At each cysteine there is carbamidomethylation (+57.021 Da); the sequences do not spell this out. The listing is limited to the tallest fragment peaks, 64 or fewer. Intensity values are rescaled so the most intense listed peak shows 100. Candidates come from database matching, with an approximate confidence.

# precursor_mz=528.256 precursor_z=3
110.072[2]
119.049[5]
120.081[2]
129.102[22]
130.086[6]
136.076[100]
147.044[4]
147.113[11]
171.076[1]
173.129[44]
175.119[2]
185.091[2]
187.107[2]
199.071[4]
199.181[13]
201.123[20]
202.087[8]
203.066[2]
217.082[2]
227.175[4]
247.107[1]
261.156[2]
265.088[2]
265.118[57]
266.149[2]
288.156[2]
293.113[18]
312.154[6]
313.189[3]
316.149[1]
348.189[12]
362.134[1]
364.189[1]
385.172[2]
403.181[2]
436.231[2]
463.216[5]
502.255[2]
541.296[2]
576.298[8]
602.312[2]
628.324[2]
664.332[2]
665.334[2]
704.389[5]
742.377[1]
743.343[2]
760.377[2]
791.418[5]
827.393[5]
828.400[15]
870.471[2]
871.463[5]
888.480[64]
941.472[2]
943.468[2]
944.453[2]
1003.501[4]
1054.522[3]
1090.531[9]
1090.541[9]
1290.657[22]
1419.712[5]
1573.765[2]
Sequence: YESLSDPSKLDSNK - 99%
Modifications: none | Monoisotopic mass: 1581.7522 Da | Share of listed intensity explained: 80% | Bonds covered: 13 of 13 | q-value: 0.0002 | Order taken from the database: none
Interpreted peaks: 136.08 (imm(Y)); 888.48 (y8); 265.12 (a2); 173.13 (SL-28 internal); 1290.66 (y12); 129.10 (y1-18); 201.12 (SL internal); 293.11 (b2); 348.19 (y3); 147.11 (y1); 1090.54 (y10); 576.30 (y5); 130.09 (y1-17); 871.46 (y8-17); 463.22 (y4); 791.42 (y7); 704.39 (y6); 1419.71 (y13); 199.07 (ES-18 internal); 1003.50 (y9); 313.19 (PSK internal); 602.31 (y11^2); 541.30 (PSKLD internal); 870.47 (y8-18); 261.16 (y2); 502.26 (y9^2); 288.16 (SLS internal); 403.18 (SLSD internal); 185.09 (PS internal); 203.07 (SD internal); 436.23 (y8-17^2); 217.08 (ES internal); 362.13 (b3-18); 316.15 (LSD internal)

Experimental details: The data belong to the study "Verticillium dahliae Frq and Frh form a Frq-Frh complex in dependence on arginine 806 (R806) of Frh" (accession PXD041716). The sample comes from Verticillium dahliae JR2. Sample conditions: strain: JR2; material: mycelium; medium: simulated xylem medium; time: 2 days; extract: GFP pull-down eluate. The proteins underwent trypsin digestion. Mass spectrometer used: Q Exactive HF. The software merged each recognised isotope cluster into one peak at charge 1.